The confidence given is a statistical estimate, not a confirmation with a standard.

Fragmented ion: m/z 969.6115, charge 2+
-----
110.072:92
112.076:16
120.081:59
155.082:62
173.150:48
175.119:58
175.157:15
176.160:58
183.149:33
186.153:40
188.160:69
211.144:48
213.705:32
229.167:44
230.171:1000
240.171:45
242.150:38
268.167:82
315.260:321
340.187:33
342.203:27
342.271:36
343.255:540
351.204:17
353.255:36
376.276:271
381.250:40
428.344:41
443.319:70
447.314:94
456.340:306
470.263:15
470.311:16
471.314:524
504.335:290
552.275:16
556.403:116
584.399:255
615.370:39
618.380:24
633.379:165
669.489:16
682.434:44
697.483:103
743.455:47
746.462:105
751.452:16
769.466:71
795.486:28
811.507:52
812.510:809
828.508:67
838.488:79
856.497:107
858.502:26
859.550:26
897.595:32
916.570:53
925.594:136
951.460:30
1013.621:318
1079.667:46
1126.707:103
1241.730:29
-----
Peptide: (+229.16)-IQLLDLPGIIEGAK(+229.16) (prob. 99%)
PTMs: a TMT 6/10/11-plex tag on the N-terminus and a TMT 6/10/11-plex tag on K14
Precursor mass error: +6.1 ppm
Intensity explained: 78%
Source protein: Developmentally-regulated GTP-binding protein 1 (Drg1, P32233)
Protein positions: 113-126
Observed mass: 1937.208 Da
Order not shown by the fragments: none
Matched peaks: 376.276 y1, 447.314 y2, 504.335 y3, 633.379 y4, 746.462 y5, 859.550 y6, 916.570 y7, 1013.621 y8, 1126.707 y9, 1241.730 y10, 343.255 b1, 471.314 b2, 584.399 b3, 697.483 b4, 812.510 b5, 925.594 b6, 1079.667 b8, 615.370 y4-H2O, 795.486 b5-NH3, 315.260 a1, 443.319 a2, 556.403 a3, 669.489 a4, 897.595 a6, 155.082 int(PG), 183.149 int(LP-CO), 211.144 int(LP), 242.150 int(QL), 268.167 int(LPG), 342.203 int(LLD), 381.250 int(LPGI), 470.263 int(QLLD), 230.171 whole tag

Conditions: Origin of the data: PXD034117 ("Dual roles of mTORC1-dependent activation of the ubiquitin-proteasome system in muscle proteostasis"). In terms of species, the sample is from Mus musculus. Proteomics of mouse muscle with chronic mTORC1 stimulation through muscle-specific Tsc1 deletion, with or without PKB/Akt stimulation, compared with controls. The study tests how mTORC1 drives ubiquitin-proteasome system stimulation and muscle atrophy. Experimental condition: material: skeletal muscle. Digested with trypsin. Acquired on Q Exactive HF.